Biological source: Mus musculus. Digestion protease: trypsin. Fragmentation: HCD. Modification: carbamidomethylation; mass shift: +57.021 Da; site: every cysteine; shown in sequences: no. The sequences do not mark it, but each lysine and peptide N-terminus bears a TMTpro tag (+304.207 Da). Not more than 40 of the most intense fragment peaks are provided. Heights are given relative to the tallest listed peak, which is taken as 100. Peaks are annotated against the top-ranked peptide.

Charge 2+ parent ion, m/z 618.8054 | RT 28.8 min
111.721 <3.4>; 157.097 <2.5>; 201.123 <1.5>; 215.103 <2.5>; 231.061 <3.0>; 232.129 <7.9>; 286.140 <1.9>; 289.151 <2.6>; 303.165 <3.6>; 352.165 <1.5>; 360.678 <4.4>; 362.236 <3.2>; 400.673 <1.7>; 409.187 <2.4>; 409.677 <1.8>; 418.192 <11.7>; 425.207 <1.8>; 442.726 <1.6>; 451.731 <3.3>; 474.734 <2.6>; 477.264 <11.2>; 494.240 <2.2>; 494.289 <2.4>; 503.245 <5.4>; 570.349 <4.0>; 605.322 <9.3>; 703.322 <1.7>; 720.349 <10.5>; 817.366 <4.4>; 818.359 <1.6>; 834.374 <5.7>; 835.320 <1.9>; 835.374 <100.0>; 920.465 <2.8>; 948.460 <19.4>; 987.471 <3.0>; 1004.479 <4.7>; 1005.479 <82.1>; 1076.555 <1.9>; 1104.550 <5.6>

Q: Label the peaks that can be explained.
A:
232.129  y2 +VN
289.151  y3 +G
362.236  b1 +G
477.264  b2 +D
605.322  b3 +Q
720.349  b4 +D
835.374  b5 +D
948.460  b6 +L
1005.479  b7 +G
1104.550  b8 +V
215.103  y2-NH3
703.322  b4-NH3
817.366  b5-H2O
987.471  b7-H2O
920.465  a6
1076.555  a8
157.097  int GV
231.061  int DD
286.140  int DLG

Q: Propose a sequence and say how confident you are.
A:
#1 GDQDDLGVN (confidence 99%)

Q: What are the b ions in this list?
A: b1, b2, b3, b4, b5, b6, b7 and b8.

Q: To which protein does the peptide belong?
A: Chondroitin sulfate proteoglycan 5 (Cspg5, Q71M36), residues 551 to 559.

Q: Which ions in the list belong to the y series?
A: y2 and y3.